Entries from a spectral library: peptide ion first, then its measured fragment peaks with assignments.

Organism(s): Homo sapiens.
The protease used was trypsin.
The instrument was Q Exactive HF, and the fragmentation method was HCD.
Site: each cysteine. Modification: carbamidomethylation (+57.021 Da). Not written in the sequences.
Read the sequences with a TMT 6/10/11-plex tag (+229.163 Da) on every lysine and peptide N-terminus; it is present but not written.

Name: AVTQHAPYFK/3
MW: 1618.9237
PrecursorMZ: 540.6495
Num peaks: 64
110.07 999 imm. H
120.08 38 imm. F
136.08 122 imm. Y
141.10 21
173.15 25
175.12 47
176.16 21
176.17 22
181.11 29 internal HA-CO
186.15 21
188.16 25
208.65 27
209.10 28 internal HA
221.10 23
230.17 378 tag ion
230.18 108
233.13 90 internal PY-CO
242.16 27
248.18 65
248.19 89
261.12 40 internal PY
273.21 47 a1+
301.21 119 b1+
315.26 19
343.25 20
361.21 18
361.73 29
369.73 30
370.27 18
372.28 37 a2+
376.28 236 y1+
383.72 35 b5++
384.30 41
393.23 19
398.27 32
400.28 171 b2+
457.30 39
473.33 18 a3+
477.32 22
483.31 99 b3-H2O+
485.34 41
490.32 21
500.34 20
501.32 223 b3+
508.79 61
518.35 116
523.34 260 y2+
533.34 20
559.31 26
561.33 25
585.36 44
601.39 145 a4+
611.37 125 b4-H2O+
628.38 17
629.38 524 b4+
686.41 150 y3+
687.46 34
738.45 32 a5+
766.44 32 b5+
783.46 229 y4+
854.50 17 y5+
859.45 18
862.45 20
922.56 24
Confidence: 99%